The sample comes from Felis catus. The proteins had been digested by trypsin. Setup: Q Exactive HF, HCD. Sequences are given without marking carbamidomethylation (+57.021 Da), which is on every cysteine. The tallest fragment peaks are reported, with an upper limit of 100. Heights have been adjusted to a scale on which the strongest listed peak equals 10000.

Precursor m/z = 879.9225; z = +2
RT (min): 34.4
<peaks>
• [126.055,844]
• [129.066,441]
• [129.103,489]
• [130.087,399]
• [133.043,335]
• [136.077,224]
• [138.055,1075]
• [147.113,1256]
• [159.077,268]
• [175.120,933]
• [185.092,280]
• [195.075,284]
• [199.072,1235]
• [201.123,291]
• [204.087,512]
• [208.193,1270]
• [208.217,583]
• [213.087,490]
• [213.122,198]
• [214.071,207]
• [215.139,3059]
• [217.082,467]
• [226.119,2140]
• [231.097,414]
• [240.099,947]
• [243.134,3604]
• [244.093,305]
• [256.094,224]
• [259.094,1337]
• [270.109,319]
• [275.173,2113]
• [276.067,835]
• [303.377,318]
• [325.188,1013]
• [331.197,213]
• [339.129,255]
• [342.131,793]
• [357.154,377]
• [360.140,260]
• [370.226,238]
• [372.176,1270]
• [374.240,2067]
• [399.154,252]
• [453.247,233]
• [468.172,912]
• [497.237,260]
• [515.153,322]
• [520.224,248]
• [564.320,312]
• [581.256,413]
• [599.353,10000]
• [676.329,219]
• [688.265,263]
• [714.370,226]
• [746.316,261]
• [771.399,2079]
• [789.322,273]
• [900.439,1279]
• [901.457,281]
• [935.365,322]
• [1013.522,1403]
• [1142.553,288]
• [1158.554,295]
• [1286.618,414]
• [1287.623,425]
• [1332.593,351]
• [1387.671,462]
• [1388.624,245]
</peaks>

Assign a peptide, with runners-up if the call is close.
IEETGSELEGDPQVGAK
Assignment confidence: 0.99

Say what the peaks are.
129.07 = GA internal | 129.10 = y1-H2O | 130.09 = y1-NH3 | 147.11 = y1 | 159.08 = TG internal | 185.09 = DP-CO internal | 199.07 = SE-H2O internal | 201.12 = y2-NH3 | 213.09 = DP internal | 215.14 = a2 | 217.08 = SE internal | 226.12 = PQ internal | 231.10 = ET internal | 243.13 = b2 | 259.09 = EE internal | 270.11 = GDP internal | 275.17 = y3 | 325.19 = PQV internal | 342.13 = EET-H2O internal | 360.14 = EET internal | 372.18 = b3 | 374.24 = y4 | 399.15 = EGDP internal | 453.25 = PQVGA internal | 599.35 = y6 | 714.37 = y7 | 746.32 = b7 | 771.40 = y8 | 900.44 = y9 | 1013.52 = y10 | 1142.55 = y11 | 1286.62 = y13 | 1287.62 = y13 isotope | 1387.67 = y14

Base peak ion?
The signal at m/z 599.353 corresponds to y6, namely the last 6 residues (PQVGAK), charge 1+.